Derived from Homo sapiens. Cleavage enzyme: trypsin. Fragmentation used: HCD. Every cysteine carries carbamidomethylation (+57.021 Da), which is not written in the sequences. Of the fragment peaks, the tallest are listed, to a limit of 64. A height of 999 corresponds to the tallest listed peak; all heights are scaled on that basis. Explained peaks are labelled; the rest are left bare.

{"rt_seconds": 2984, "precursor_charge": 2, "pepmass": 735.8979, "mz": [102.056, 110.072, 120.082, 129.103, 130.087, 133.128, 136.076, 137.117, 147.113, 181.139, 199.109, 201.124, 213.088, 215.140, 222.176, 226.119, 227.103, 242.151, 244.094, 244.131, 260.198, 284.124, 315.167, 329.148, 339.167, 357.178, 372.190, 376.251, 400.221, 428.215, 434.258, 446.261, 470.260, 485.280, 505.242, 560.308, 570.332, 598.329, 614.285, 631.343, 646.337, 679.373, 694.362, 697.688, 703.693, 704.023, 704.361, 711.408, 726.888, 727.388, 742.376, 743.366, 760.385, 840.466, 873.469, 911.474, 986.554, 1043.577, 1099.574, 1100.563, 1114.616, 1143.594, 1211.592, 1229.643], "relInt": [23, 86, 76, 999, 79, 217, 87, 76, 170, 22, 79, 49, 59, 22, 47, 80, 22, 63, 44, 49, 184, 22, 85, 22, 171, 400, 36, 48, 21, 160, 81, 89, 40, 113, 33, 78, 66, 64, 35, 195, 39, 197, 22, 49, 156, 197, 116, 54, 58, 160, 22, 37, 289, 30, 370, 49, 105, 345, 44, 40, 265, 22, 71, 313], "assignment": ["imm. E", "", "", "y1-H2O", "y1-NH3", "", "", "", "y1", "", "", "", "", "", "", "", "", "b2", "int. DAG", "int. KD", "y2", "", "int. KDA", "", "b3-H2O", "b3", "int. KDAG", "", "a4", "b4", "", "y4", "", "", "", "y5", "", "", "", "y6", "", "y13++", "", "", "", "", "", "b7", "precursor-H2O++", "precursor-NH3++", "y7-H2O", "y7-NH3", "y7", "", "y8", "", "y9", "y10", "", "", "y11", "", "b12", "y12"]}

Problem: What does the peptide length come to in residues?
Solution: 14 residues in total.

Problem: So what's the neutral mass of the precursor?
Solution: 1469.781 Da; that is (m/z − 1.00728) times 2.

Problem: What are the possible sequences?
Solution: [Acetyl]-AKDAGLIEANGELK - 0.99

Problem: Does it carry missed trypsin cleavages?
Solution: The number of missed sites is 1: after K2.

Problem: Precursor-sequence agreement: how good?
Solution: The calculated m/z equals 735.8936; accordingly, the error equals +5.9 ppm.